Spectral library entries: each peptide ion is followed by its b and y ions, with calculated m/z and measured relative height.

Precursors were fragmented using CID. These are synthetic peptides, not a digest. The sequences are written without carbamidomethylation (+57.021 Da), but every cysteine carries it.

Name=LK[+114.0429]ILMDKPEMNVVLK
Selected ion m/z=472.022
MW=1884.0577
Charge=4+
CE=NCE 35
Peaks
147.113 2.0 y1
178.618 1.0 b2^2+
229.670 2.0 y4^2+
235.160 2.0 b3^2+
260.197 5.0 y2
286.692 2.0 y5^2+
291.702 12.0 b4^2+
319.525 4.0 b7^3+
352.212 3.0 y6^2+
356.229 19.0 b2
357.223 11.0 b5^2+
359.265 38.0 y3
394.890 1.0 b9^3+
414.736 7.0 b6^2+
435.230 19.0 y11^3+
438.570 2.0 b10^3+
458.334 24.0 y4
465.260 3.0 y8^2+
476.584 3.0 b11^3+
509.607 8.0 b12^3+
510.619 24.0 y13^3+
527.310 1.0 b8^2+
529.307 5.0 y9^2+
542.630 3.0 b13^3+
572.377 11.0 y5
580.325 3.0 b14^3+
582.397 15.0 b4
586.821 44.0 y10^2+
591.831 37.0 b9^2+
652.341 100.0 y11^2+
657.351 17.0 b10^2+
708.883 15.0 y12^2+
713.438 3.0 b5
714.373 57.0 b11^2+
763.907 10.0 b12^2+
765.425 5.0 y13^2+
813.441 2.0 b13^2+
828.465 1.0 b6
929.512 3.0 y8
$$$$

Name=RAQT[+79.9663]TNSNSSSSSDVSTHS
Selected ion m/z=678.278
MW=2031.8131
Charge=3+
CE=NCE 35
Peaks
243.109 4.0 y2
323.146 2.0 y6^2+
344.156 5.0 y3
356.204 7.0 b3
376.658 10.0 b6^2+
420.174 13.0 b7^2+
431.188 53.0 y4
453.694 3.0 y9^2+
477.195 20.0 b8^2+
497.210 18.0 y10^2+
520.711 100.0 b9^2+
530.257 36.0 y5
537.218 4.0 b4
540.726 22.0 y11^2+
564.227 29.0 b10^2+
597.747 20.0 y12^2+
607.744 24.0 b11^2+
641.263 19.0 y13^2+
645.284 86.0 y6
651.260 13.0 b12^2+
694.776 7.0 b13^2+
698.285 6.0 y14^2+
732.316 47.0 y7
748.808 3.0 y15^2+
752.309 58.0 b6
801.823 71.0 b15^2+
819.348 54.0 y8
839.341 27.0 b7
845.339 20.0 b16^2+
895.863 5.0 b17^2+
906.380 74.0 y9
953.384 23.0 b8
964.393 27.0 b18^2+
993.412 28.0 y10
1040.416 6.0 b9
1080.444 10.0 y11
1127.448 8.0 b10
$$$$

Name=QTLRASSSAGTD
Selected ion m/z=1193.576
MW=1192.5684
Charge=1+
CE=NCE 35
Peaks
499.299 1.0 b4
537.215 3.0 y6
570.336 2.0 b5
657.368 2.0 b6
744.400 3.0 b7
831.432 4.0 b8
851.385 5.0 y9
902.469 2.0 b9
959.490 4.0 b10
964.469 10.0 y10
1060.538 100.0 b11
$$$$

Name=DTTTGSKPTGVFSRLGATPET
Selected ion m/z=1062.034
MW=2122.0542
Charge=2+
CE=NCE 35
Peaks
346.161 3.0 y3
419.177 1.0 b4
447.209 3.0 y4
563.231 4.0 b6
688.351 1.0 y7
691.326 2.0 b7
716.875 1.0 y14^2+
774.904 3.0 b15^2+
780.923 8.0 y15^2+
788.378 2.0 b8
803.415 2.0 b16^2+
824.439 5.0 y16^2+
838.934 5.0 b17^2+
844.452 5.0 y8
852.949 4.0 y17^2+
889.426 24.0 b9
903.473 6.0 y18^2+
931.484 9.0 y9
946.448 6.0 b10
953.997 5.0 y19^2+
1002.505 28.0 b20^2+
1004.521 41.0 y20^2+
1045.516 8.0 b11
1078.553 19.0 y10
1177.621 4.0 y11
1192.584 3.0 b12
1234.643 9.0 y12
1335.690 3.0 y13
1432.743 100.0 y14
1435.718 4.0 b14
1548.802 4.0 b15
1560.838 4.0 y15
1605.823 1.0 b16
1647.870 1.0 y16
1676.860 4.0 b17
1704.891 4.0 y17
1777.908 5.0 b18
$$$$

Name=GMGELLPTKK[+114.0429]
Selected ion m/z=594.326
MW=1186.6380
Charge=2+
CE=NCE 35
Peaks
189.069 1.0 b2
246.091 1.0 b3
261.156 5.0 y1
375.133 5.0 b4
389.251 4.0 y2
471.785 2.0 y7^2+
488.217 15.0 b5
490.298 2.0 y3
500.295 7.0 y8^2+
565.816 10.0 y9^2+
587.351 100.0 y4
601.301 7.0 b6
698.354 2.0 b7
700.435 32.0 y5
799.402 2.0 b8
813.519 14.0 y6
927.497 5.0 b9
999.583 2.0 y8
$$$$

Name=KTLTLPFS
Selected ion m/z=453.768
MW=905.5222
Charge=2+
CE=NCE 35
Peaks
230.150 1.4 b2
253.118 5.6 y2
327.713 11.3 b6^2+
343.234 8.5 b3
350.171 100.0 y3
401.247 15.5 b7^2+
463.255 15.5 y4
557.366 97.2 b5
564.303 9.9 y5
654.419 8.5 b6
677.387 2.8 y6
801.487 49.3 b7
$$$$

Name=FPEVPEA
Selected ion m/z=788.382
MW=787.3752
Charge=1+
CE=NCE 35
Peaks
245.128 9.0 b2
316.150 45.0 y3
374.171 26.0 b3
415.219 7.0 y4
473.239 100.0 b4
544.261 4.0 y5
570.292 5.0 b5
641.314 6.0 y6
699.335 14.0 b6
$$$$

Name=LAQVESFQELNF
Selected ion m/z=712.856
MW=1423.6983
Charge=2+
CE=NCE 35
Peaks
280.129 30.4 y2
313.187 21.7 b3
393.213 13.0 y3
412.255 26.1 b4
522.256 30.4 y4
541.298 82.6 b5
628.330 43.5 b6
650.314 43.5 y5
775.398 43.5 b7
797.383 52.2 y6
884.415 73.9 y7
903.457 52.2 b8
1013.457 30.4 y8
1032.500 47.8 b9
1112.526 13.0 y9
1145.584 100.0 b10
1259.627 21.7 b11
$$$$

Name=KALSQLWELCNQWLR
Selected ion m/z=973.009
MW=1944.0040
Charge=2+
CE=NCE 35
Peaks
288.203 2.9 y2
400.255 5.9 b4
414.242 5.9 b7^2+
474.282 17.7 y3
478.764 5.9 b8^2+
495.253 17.7 y7^2+
528.314 8.8 b5
535.306 8.8 b9^2+
602.341 14.7 y4
615.321 26.5 b10^2+
641.398 41.2 b6
652.814 8.8 y9^2+
672.342 5.9 b11^2+
709.356 26.5 y10^2+
716.384 11.8 y5
736.372 23.5 b12^2+
773.385 11.8 y11^2+
816.901 14.7 y12^2+
827.477 64.7 b7
829.411 8.8 b13^2+
873.443 35.3 y13^2+
876.414 52.9 y6
885.953 17.7 b14^2+
908.962 94.1 y14^2+
956.520 79.4 b8
989.499 41.2 y7
1069.604 29.4 b9
1118.541 85.3 y8
1229.635 5.9 b10
1304.620 100.0 y9
1343.678 8.8 b11
1417.704 23.5 y10
1471.736 8.8 b12
1545.763 11.8 y11
1632.795 20.6 y12
1745.879 5.9 y13
1770.900 14.7 b14
1816.916 14.7 y14
$$$$

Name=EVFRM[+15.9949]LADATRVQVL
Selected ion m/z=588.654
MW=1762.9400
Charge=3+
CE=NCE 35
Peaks
229.118 1.0 b2
231.170 8.0 y2
358.227 1.0 y6^2+
359.229 4.0 y3
396.707 1.0 b6^2+
432.226 6.0 b7^2+
451.259 2.0 y8^2+
458.297 6.0 y4
489.739 3.0 b8^2+
525.258 9.0 b9^2+
532.288 4.0 b4
543.319 1.0 y10^2+
575.782 2.0 b10^2+
614.398 3.0 y5
653.832 14.0 b11^2+
694.888 5.0 y12^2+
703.366 24.0 b12^2+
715.446 6.0 y6
767.396 93.0 b13^2+
768.422 32.0 y13^2+
786.483 2.0 y7
816.930 100.0 b14^2+
817.956 43.0 y14^2+
863.444 2.0 b7
901.510 7.0 y8
$$$$

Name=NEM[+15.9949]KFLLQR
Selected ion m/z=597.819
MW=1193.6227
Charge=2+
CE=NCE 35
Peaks
175.119 4.8 y1
244.093 12.7 b2
303.178 17.5 y2
338.711 1.6 y5^2+
391.128 17.5 b3
402.758 3.2 y6^2+
416.262 38.1 y3
476.276 87.3 y7^2+
510.763 1.6 b8^2+
519.223 7.9 b4
529.346 50.8 y4
540.797 11.1 y8^2+
666.292 12.7 b5
676.414 100.0 y5
779.376 12.7 b6
804.509 39.7 y6
892.460 9.5 b7
951.544 14.3 y7
1020.518 7.9 b8
$$$$